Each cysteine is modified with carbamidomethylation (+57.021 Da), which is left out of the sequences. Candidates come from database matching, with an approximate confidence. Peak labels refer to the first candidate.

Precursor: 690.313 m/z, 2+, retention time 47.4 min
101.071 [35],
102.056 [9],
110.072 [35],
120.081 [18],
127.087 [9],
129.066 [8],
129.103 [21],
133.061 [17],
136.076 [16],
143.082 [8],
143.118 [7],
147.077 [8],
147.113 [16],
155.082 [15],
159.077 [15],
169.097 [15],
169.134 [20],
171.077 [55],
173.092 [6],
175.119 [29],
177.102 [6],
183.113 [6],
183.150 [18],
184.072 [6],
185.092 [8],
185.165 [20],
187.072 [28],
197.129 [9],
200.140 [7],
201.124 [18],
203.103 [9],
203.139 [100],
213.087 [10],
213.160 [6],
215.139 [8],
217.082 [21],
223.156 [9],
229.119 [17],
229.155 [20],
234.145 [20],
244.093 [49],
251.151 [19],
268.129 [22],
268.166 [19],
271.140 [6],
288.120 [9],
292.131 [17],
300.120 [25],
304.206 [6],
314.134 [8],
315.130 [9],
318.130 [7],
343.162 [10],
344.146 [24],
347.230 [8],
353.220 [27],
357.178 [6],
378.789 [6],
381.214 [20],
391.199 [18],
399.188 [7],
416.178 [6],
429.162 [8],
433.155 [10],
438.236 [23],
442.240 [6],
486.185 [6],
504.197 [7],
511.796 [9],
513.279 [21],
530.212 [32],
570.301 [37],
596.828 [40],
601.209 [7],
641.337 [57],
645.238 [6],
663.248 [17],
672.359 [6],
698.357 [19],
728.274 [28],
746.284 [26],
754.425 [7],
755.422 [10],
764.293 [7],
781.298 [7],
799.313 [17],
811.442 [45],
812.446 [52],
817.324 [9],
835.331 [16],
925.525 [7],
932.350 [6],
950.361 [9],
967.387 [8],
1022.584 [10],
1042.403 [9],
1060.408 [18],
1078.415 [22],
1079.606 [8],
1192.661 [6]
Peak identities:
- 203.139: y2 +IA
- 663.248: b6
- 764.293: b7 +T
- 835.331: b8 +A
- 950.361: b9 +D
- 1078.415: b10 +Q
- 213.087: b2-H2O
- 314.134: b3-H2O
- 429.162: b4-H2O
- 530.212: b5-H2O
- 645.238: b6-H2O
- 746.284: b7-H2O
- 817.324: b8-H2O
- 932.350: b9-H2O
- 1060.408: b10-H2O
- 102.056: a1
- 203.103: a2
- 101.071: imm. Q
Proposed peptide: ETTDTDTADQVIA (confidence 0.99)
Share of listed intensity explained: 21% | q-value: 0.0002 | From protein: Alpha-actinin-4 (ACTN4, O43707) | Position in protein: 838-850 | Specificity: one end was not made by the enzyme | Order not fixed by the main ion series: E1-D6, I12-A13

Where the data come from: Species sampled: Homo sapiens. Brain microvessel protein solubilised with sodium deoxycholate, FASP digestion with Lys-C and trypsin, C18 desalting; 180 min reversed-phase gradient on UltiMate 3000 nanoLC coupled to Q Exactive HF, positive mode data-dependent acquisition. The sample: material: brain microvessels; extract: tryptic peptides (FASP). Proteins were cut into peptides with trypsin. Acquired on Q Exactive HF with HCD.